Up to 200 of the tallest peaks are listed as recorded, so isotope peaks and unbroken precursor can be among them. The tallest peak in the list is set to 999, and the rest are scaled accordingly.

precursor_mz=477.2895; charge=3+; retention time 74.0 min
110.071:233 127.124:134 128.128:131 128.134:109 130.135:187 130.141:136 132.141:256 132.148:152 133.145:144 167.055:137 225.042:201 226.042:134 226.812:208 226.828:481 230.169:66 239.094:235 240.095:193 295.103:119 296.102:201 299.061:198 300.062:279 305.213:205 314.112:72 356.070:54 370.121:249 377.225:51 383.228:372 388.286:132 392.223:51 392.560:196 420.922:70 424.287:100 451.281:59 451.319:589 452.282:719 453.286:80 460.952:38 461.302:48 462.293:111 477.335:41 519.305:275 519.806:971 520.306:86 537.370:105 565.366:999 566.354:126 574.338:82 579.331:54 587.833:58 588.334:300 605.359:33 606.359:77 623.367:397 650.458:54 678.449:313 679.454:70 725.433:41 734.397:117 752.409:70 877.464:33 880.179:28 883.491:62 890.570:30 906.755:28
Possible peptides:
#1 [+304.2071]-FLLEGDK[+304.2071] | secure
Modifications: a TMTpro tag on the N-terminus and a TMTpro tag on K7
Cleavages seen: 5 of 6
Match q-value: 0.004
Protein match: Translation initiation factor IF-3 (infC, Q6MMK9)
Protein positions: 85-91
Stretches of unproven order: G5-D6
Interpreted peaks: reporter = 127.124; reporter = 128.128; reporter = 128.134; reporter = 130.135; reporter = 130.141; reporter = 132.141; reporter = 132.148; reporter = 133.145; tag ion = 305.213; a1 = 424.287; y1 = 451.319; b1 = 452.282; b1 isotope = 453.286; a2 = 537.370; b2 = 565.366; y3-H2O = 605.359; y3 = 623.367; a3 = 650.458; b3 = 678.449; b3 isotope = 679.454; y4-H2O = 734.397; y4 = 752.409

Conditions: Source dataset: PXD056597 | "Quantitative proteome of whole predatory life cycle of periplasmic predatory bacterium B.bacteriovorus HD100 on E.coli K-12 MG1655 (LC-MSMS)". Sampled organism(s): Bdellovibrio bacteriovorus HD100. Sample conditions: strain: HD100 and K-12 MG1655; material: cell pellet; genotype: wild type; medium: Ca/HEPES buffer. Digestion of the proteins employed trypsin. Spectra were acquired on Orbitrap Fusion Lumos.